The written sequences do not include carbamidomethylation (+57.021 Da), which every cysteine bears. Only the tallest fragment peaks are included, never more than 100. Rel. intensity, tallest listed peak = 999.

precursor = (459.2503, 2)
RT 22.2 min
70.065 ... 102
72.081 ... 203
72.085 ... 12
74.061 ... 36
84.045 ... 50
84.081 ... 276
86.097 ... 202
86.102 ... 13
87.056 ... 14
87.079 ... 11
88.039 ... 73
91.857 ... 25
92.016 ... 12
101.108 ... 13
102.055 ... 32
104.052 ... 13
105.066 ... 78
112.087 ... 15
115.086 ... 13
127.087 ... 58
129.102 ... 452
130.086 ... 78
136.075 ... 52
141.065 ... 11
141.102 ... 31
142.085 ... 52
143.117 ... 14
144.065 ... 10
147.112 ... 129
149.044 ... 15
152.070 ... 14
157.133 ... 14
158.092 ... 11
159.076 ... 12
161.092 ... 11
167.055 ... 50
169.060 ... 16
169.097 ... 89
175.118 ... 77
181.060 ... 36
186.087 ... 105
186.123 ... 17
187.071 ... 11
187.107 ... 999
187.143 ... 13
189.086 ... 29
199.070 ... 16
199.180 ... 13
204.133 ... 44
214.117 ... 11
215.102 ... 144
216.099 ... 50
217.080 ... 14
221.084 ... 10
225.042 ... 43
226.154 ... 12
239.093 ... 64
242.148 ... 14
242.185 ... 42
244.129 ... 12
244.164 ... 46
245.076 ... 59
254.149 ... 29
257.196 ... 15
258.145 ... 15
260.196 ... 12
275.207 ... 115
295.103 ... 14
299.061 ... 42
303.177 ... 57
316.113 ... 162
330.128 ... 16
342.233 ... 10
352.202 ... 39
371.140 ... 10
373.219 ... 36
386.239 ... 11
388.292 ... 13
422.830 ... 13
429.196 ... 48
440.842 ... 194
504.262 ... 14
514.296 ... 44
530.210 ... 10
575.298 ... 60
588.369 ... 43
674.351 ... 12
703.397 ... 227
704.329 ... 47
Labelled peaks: 72.081 = immonium V; 84.045 = immonium E-18; 84.081 = immonium K-17; 86.097 = immonium L/I; 88.039 = a1; 101.108 = immonium K; 102.055 = immonium E; 129.102 = y1-18; 130.086 = y1-17; 147.112 = y1; 187.107 = a2; 215.102 = b2; 217.080 = internal-DE-28; 242.185 = internal-IK; 245.076 = internal-DE; 257.196 = y2-18; 275.207 = y2; 316.113 = internal-DEA; 330.128 = b3; 352.202 = y6(2+); 388.292 = y3; 429.196 = internal-DEAI; 530.210 = b5; 588.369 = y5; 703.397 = y6
Best candidate: DVDEAIKK - 0.98
PTMs: none
Calculated mass: 916.4866 Da
Mass error: -0.6 ppm
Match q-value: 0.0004
From protein: Nuclear polyadenylated RNA-binding protein 3 (NAB3, P38996)
Location: 181-188
Organism: Saccharomyces cerevisiae

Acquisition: This one is from Saccharomyces cerevisiae. Sample details: strain: S288c (ATCC 204508); material: tryptic digest of whole cells with spiked-in protein digests; spike-in mixture: sample 1. The proteins had been digested by trypsin. The instrument was Q Exactive, and the fragmentation method was HCD.